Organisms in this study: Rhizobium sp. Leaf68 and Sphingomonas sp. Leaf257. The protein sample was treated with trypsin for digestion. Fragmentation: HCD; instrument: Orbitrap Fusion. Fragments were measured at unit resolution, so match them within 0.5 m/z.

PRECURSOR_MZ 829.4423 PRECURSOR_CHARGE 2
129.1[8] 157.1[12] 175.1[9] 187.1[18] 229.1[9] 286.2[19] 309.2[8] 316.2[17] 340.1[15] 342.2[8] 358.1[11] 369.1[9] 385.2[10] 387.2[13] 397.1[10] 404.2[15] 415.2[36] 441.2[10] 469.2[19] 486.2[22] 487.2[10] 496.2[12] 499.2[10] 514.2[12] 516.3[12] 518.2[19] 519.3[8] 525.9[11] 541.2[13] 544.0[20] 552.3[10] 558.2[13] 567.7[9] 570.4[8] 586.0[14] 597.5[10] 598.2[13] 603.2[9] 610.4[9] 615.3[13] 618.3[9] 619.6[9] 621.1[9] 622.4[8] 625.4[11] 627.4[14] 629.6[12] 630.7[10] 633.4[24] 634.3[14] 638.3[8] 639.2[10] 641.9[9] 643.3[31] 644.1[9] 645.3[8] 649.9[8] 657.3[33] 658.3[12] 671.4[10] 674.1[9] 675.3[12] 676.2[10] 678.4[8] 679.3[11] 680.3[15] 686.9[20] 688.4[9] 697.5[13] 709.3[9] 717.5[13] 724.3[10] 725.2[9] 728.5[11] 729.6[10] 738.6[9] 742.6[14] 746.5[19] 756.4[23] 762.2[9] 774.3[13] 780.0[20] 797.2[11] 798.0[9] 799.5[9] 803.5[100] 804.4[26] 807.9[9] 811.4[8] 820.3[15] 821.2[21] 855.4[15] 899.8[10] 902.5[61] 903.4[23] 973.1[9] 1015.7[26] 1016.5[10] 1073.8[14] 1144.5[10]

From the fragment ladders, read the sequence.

A precursor at m/z 829.4423 with charge 2+ means a neutral mass of 1656.870 Da.

From a start of water plus a proton (19.018), the y ions read from the C-terminal end:
y ion 519.3: +500.3 = a gap (residues unknown)
y ion 633.4: +114.1 = N
y ion 746.5: +113.1 = L/I
y ion 803.5: +57.0 = G
y ion 902.5: +99.0 = V
y ion 1015.7: +113.2 = L/I
Mass difference, last y ion to MH+: 642.2 = a gap (residues unknown)

b ladder as read from the N-terminus, with a proton (1.007) as the base:
b ion 157.1: +156.1 = a gap consistent with R, or G + V
b ion 286.2: +129.1 = E
b ion 415.2: +129.0 = E
b ion 514.2: +99.0 = V
b ion 643.3: +129.1 = E
b ion 756.4: +113.1 = L/I
b ion 855.4: +99.0 = V

The steps fix [gap 156.1]EEVELVGLN[gap 500.3], where a mass stands for residues that they leave open. L is written for L/I.

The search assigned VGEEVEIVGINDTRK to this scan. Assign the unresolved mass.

- VG: calculated 156.090, observed 156.1
- DTRK: calculated 500.271, observed 500.3
Its calculated mass is 1656.868 Da, and the precursor gives 1656.870.

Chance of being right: 99%
Annotation: [(519.3, "y4"), (633.4, "y5"), (746.5, "y6"), (803.5, "y7"), (902.5, "y8"), (1015.7, "y9"), (780.0, "y14++"), (157.1, "b2"), (286.2, "b3"), (415.2, "b4"), (514.2, "b5"), (643.3, "b6"), (756.4, "b7"), (855.4, "b8"), (397.1, "b4-H2O"), (625.4, "b6-H2O"), (486.2, "a5"), (615.3, "a6"), (129.1, "a2 or y1-H2O"), (728.5, "y6-H2O or a7"), (804.4, "y7 iso1"), (903.4, "y8 iso1"), (1016.5, "y9 iso1")]